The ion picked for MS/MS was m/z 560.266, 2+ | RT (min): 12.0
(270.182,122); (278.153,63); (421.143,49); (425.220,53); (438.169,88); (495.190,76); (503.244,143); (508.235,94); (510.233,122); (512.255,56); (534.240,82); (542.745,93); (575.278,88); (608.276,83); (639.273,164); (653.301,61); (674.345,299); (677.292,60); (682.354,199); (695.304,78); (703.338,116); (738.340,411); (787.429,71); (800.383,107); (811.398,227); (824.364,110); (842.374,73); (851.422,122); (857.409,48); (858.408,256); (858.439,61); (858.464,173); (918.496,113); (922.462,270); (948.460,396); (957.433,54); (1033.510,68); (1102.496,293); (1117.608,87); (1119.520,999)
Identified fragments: 1119.520 precursor+, 948.460 y8+, 811.398 y7+, 682.354 y6+, 503.244 y9++, 824.364 b8-H2O+, 438.169 b4+, 608.276 b6+, 695.304 b7+, 495.190 b5+, 842.374 b8+, 278.153 y2+, 677.292 b7-H2O+, 512.255 y4+, 425.220 y3+, 421.143 b4-NH3+
First choice: NGHEGISFMK (0.99)
Calculated mass: 1118.5179 Da | Matched intensity: 45% | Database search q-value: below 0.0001 | Protein: Vacuole transporter chaperone complex subunit 5 (VTC5, P38966) | Precursor neutral mass: 1118.517 Da

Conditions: In terms of species, the sample is from Saccharomyces cerevisiae. Vacuoles were isolated from wild-type and vps35 deletion Saccharomyces cerevisiae grown to stationary phase and analysed by label-free proteomics. The aim was to identify retromer cargoes that accumulate in vacuoles when the retromer subunit Vps35 is missing. Recorded for this sample: strain: BY4741; material: isolated vacuoles; genotype: vps35 deletion; time: stationary phase. The proteins had been digested by trypsin. Instrument of acquisition: timsTOF Pro.